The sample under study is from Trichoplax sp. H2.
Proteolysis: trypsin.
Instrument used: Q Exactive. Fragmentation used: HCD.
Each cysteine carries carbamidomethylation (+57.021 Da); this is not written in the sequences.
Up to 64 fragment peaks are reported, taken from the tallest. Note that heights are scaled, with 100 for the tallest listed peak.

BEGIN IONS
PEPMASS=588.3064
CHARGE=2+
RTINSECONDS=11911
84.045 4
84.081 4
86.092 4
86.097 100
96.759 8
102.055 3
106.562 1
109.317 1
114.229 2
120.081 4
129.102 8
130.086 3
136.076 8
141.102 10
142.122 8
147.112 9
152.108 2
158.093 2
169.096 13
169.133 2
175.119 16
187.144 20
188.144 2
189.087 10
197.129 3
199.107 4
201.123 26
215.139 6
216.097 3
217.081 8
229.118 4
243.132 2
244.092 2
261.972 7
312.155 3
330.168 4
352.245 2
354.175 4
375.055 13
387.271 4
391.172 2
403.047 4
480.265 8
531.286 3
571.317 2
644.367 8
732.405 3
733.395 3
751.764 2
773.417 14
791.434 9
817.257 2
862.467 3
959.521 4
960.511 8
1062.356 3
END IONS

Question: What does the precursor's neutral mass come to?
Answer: 1174.598 Da, where the mass equals 2 times (m/z − 1.00728).

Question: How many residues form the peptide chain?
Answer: Peptide length = 10 residues.

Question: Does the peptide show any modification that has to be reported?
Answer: Modifications to report: none.

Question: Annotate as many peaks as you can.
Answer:
86.10	imm. L/I
175.12	y1
773.42	y6-H2O
169.10	internal PA
141.10	internal PA-CO
189.09	a2
791.43	y6
644.37	y5
480.27	y8^2
217.08	b2
215.14	internal LE-CO
84.05	imm. E-H2O
959.52	y8
120.08	imm. F
531.29	y4
862.47	y7
102.06	imm. E
216.10	internal EN-CO
244.09	internal EN
243.13	internal LE
158.09	y1-NH3

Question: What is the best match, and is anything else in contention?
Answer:
  SEPAFLENLR (very strong, 99%)

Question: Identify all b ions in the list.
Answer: b2.

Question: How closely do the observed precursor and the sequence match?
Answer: The deviation from the calculated m/z of 588.3064 is 0.0 ppm.

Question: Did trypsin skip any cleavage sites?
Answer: None present.

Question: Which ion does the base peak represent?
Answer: The m/z 86.097 peak is imm. L/I, meaning the immonium ion of leucine or isoleucine.